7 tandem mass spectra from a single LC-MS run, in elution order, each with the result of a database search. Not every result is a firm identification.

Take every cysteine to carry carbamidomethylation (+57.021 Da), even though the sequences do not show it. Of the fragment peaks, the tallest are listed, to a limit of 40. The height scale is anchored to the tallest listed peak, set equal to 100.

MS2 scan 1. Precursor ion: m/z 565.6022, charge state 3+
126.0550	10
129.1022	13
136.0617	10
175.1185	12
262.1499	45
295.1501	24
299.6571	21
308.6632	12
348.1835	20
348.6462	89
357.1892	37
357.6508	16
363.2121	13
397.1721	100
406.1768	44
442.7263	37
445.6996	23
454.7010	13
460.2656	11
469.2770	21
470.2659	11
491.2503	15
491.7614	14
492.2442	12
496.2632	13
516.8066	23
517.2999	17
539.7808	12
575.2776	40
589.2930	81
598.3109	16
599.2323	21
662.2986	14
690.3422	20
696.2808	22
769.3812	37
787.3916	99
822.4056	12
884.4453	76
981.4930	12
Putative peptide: KHS[Phospho]PSPPPPTPTESR (0.80) or KHSPS[Phospho]PPPPTPTESR (0.20)
Observed mass: 1693.785 Da
Labelled peaks (first sequence): y1 (175.1185), y2 (262.1499), y4 (492.2442), y5 (589.2930), y5++ (295.1501), y6 (690.3422), y7 (787.3916), y8 (884.4453), y8++ (442.7263), y9 (981.4930), y9++ (491.2503), y10++ (539.7808), b6++ (357.6508), b7++ (406.1768), b8++ (454.7010), y7-H2O (769.3812), b5-H2O (599.2323), b6-H2O (696.2808), b6-H3PO4++ (308.6632), b6-H2O++ (348.6462), b7-H3PO4++ (357.1892), b7-H2O++ (397.1721), b8-H2O++ (445.6996)

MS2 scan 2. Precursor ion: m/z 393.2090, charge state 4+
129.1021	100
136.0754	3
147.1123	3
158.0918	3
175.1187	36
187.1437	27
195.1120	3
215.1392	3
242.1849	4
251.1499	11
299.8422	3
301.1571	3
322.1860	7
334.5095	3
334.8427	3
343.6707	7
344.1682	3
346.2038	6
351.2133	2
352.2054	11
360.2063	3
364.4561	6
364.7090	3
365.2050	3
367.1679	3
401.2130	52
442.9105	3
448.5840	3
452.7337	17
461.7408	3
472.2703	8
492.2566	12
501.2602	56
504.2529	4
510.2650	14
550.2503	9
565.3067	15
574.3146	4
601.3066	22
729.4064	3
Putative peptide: KTLKPTYRT[Phospho]PER (0.75) or KTLKPT[Phospho]YRTPER (0.10)
Observed mass: 1568.807 Da
Labelled peaks (first sequence): y1 (175.1187), y3 (401.2130), y8++ (550.2503), y8+++ (367.1679), y1-NH3 (158.0918), y7-H3PO4++ (452.7337), y8-H3PO4++ (501.2602), y9-H3PO4++ (565.3067), internal TL-CO (187.1437), internal TL (215.1392), internal LK (242.1849), imm Y (136.0754)

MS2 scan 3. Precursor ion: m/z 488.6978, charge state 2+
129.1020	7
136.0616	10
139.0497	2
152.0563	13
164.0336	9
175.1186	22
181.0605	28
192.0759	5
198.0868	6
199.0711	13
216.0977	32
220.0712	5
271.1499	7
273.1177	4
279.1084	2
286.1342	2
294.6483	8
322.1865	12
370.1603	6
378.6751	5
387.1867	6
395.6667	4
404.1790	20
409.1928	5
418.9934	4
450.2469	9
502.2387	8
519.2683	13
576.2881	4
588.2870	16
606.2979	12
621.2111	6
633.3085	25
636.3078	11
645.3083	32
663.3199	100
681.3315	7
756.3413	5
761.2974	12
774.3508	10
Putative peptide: SQGSS[Phospho]QFR (0.90) or SQGS[Phospho]SQFR (0.05)
Share of listed intensity explained: 46%; Observed mass: 975.381 Da
Labelled peaks (first sequence): y1 (175.1186), y2 (322.1865), y3 (450.2469), y6 (761.2974), b2 (216.0977), b3 (273.1177), y4-H3PO4 (519.2683), y5-H3PO4 (606.2979), y6-H3PO4 (663.3199), b2-H2O (198.0868), b2-NH3 (199.0711)

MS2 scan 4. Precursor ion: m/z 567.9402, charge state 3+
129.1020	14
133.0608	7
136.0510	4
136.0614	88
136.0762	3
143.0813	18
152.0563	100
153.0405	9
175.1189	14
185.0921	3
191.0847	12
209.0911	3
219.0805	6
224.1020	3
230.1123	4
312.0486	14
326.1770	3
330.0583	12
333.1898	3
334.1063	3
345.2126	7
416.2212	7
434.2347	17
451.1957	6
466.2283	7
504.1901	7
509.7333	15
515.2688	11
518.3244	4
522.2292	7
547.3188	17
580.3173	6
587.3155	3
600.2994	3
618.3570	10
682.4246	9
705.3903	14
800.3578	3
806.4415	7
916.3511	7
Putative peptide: KADTTT[Phospho]PTTSAITASR (0.70) or KADTT[Phospho]TPTTSAITASR (0.20)
Observed mass: 1700.799 Da
Labelled peaks (first sequence): y1 (175.1189), y3 (333.1898), y4 (434.2347), y5 (547.3188), y6 (618.3570), y7 (705.3903), y8 (806.4415), b4 (416.2212), b6-H3PO4 (600.2994)

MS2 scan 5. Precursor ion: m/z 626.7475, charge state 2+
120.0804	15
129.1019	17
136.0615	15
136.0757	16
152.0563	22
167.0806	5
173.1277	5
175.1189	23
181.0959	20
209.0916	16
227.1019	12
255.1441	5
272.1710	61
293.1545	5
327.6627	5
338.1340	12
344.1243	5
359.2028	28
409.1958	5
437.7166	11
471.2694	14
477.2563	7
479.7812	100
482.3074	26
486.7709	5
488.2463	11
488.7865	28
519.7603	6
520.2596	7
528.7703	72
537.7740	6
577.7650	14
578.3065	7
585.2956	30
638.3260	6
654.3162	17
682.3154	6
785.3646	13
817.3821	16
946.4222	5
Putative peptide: [Gln->pyro-Glu]-QPEYS[Phospho]PESPR (0.99)
Share of listed intensity explained: 41%; Observed mass: 1251.480 Da
Labelled peaks: y1 (175.1189), y2 (272.1710), y3 (359.2028), y4 (488.2463), y5 (585.2956), y5++ (293.1545), b2 (209.0916), b3 (338.1340), y2-NH3 (255.1441), y6-H3PO4 (654.3162), y6-H3PO4++ (327.6627), y7-H3PO4 (817.3821), y7-H3PO4++ (409.1958), y8-H3PO4 (946.4222), a2 (181.0959), internal PE (227.1019), imm Y (136.0757)

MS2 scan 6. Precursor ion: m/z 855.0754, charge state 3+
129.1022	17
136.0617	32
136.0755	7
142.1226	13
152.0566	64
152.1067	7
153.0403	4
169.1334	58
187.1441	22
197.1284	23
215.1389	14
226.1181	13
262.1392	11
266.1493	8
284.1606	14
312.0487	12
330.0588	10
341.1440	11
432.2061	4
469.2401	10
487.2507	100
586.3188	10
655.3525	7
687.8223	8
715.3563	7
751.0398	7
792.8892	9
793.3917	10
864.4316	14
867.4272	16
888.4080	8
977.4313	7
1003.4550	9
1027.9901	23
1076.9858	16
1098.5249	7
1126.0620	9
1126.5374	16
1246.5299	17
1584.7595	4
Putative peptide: LTPVSLSNS[Phospho]PIKGADCQEVPQDK (0.70) or LTPVSLS[Phospho]NSPIKGADCQEVPQDK (0.20) or LTPVS[Phospho]LSNSPIKGADCQEVPQDK (0.10)
Observed mass: 2562.204 Da
Labelled peaks (first sequence): y2 (262.1392), y4 (487.2507), y5 (586.3188), y6 (715.3563), y8 (1003.4550), y11 (1246.5299), y12++ (687.8223), y14 (1584.7595), y14++ (792.8892), y19++ (1076.9858), y20++ (1126.5374), b2 (215.1389), y1-H2O (129.1022), y4-H2O (469.2401), y19-H3PO4++ (1027.9901), y21-H3PO4++ (1126.0620), b2-H2O (197.1284), a2 (187.1441), internal PQ (226.1181), internal PVS-H2O (266.1493), internal PVS (284.1606), internal PQD (341.1440), y14++ isotope (793.3917)

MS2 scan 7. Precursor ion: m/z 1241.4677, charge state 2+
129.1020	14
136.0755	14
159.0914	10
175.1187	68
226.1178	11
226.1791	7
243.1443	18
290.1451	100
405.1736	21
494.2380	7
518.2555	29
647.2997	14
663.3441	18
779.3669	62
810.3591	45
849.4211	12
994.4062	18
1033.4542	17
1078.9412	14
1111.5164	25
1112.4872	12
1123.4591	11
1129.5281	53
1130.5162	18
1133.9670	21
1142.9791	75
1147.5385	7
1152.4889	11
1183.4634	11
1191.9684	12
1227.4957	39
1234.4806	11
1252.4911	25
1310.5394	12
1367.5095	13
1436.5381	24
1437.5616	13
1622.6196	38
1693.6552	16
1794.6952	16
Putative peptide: GSDYSWSYQT[Phospho]PPSS[Phospho]PSTTMSR (0.55) or GSDYSWSYQT[Phospho]PPS[Phospho]SPSTTMSR (0.10) or GSDYS[Phospho]WSYQTPPSS[Phospho]PSTTMSR (0.10) or GSDYSWS[Phospho]YQTPPSS[Phospho]PSTTMSR (0.05)
Observed mass: 2480.921 Da
Labelled peaks (first sequence): y1 (175.1187), y4 (494.2380), y7 (779.3669), y11 (1227.4957), y11-H3PO4 (1129.5281), y12-H3PO4 (1310.5394), imm Y (136.0755), imm W (159.0914)

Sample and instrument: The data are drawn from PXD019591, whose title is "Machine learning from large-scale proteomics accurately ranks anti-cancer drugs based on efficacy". The origin of the sample is Homo sapiens. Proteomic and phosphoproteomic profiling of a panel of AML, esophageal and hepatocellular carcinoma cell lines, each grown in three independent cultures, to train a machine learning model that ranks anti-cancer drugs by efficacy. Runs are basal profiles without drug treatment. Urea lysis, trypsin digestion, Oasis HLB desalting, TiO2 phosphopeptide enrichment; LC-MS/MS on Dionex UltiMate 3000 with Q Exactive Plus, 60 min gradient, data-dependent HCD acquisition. The enzyme used for digestion was trypsin. The mass spectrometer used was Q Exactive Plus, with HCD as the fragmentation method.